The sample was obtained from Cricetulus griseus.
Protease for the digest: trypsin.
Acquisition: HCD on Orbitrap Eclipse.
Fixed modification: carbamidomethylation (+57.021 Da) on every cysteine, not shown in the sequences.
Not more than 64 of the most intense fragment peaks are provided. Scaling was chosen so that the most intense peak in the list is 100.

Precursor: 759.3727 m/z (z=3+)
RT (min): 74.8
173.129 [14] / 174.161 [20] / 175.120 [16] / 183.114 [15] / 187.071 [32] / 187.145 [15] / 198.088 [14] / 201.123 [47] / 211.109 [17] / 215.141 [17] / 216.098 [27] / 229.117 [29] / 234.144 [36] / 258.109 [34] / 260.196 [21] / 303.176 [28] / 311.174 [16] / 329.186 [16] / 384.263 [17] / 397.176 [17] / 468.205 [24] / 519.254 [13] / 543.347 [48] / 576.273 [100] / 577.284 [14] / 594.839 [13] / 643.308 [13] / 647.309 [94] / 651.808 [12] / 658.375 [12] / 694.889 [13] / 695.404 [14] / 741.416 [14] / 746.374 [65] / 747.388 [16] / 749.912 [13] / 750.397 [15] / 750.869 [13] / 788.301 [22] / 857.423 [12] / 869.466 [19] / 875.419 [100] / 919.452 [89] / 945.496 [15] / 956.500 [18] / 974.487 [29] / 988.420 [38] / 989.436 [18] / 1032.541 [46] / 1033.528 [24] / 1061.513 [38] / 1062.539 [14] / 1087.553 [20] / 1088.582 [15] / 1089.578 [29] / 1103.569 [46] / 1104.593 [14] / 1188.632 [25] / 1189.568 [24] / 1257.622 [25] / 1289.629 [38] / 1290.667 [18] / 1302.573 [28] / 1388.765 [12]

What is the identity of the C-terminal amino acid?
Arginine (R).

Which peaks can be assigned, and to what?
| m/z | ion |
|---|---|
| 175.120 | y(1) +R |
| 303.176 | y(3) +GA |
| 519.254 | y(5) +TD |
| 576.273 | y(6) +G |
| 647.309 | y(7) +A |
| 746.374 | y(8) +V |
| 875.419 | y(9) +E |
| 974.487 | y(10) +V |
| 1061.513 | y(11) +S |
| 1189.568 | y(12) +Q |
| 384.263 | b(4) |
| 869.466 | b(8) |
| 956.500 | b(9) +S |
| 651.808 | b(12)++ +MQS |
| 857.423 | y(9)-H2O |
| 643.308 | b(12)-NH3++ |

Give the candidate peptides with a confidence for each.
ALKAPCDLSMQSVEVAGTDGAR
Est. probability: 99%
Alternative assignments: none

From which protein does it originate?
Long-chain-fatty-acid--CoA ligase (I79_020004, G3I8X2), residues 50 to 71 (other genes whose proteins hold it: 1).

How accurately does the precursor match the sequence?
The theoretical m/z is 759.3718, which gives an error of +1.1 ppm.